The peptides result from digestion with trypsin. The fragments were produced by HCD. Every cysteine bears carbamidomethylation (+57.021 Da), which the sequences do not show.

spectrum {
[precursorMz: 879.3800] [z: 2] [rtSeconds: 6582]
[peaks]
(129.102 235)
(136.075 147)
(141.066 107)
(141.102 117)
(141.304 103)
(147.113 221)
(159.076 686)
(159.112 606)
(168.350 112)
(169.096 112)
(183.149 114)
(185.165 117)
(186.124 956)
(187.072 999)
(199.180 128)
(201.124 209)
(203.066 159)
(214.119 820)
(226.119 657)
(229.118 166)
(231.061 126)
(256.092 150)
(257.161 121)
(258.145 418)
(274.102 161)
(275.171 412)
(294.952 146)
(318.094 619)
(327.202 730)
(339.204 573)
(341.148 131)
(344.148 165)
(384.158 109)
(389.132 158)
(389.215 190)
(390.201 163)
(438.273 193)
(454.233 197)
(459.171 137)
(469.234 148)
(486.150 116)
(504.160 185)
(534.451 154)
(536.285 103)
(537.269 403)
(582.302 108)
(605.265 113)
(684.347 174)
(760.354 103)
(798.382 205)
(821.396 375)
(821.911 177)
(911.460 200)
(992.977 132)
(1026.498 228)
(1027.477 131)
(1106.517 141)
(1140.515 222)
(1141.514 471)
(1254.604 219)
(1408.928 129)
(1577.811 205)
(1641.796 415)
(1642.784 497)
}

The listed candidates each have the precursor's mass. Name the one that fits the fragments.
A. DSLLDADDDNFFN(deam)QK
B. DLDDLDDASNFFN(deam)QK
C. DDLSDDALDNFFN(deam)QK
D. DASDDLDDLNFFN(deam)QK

The answer is D. The number of matched b and y ions is 7 for A, 9 for B, 9 for C and 14 for D.

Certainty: almost certain, 99%
Marked peaks: 147.113 is y(1) | 275.171 is y(2) | 390.201 is y(3) | 537.269 is y(4) | 684.347 is y(5) | 798.382 is y(6) | 911.460 is y(7) | 1026.498 is y(8) | 1141.514 is y(9) | 1254.604 is y(10) | 187.072 is b(2) | 274.102 is b(3) | 389.132 is b(4) | 504.160 is b(5) | 129.102 is y(1)-H2O | 257.161 is y(2)-H2O | 258.145 is y(2)-NH3 | 256.092 is b(3)-H2O | 486.150 is b(5)-H2O | 159.076 is a(2) | 318.094 is int. SDD | 344.148 is int. DDL | 459.171 is int. DDLD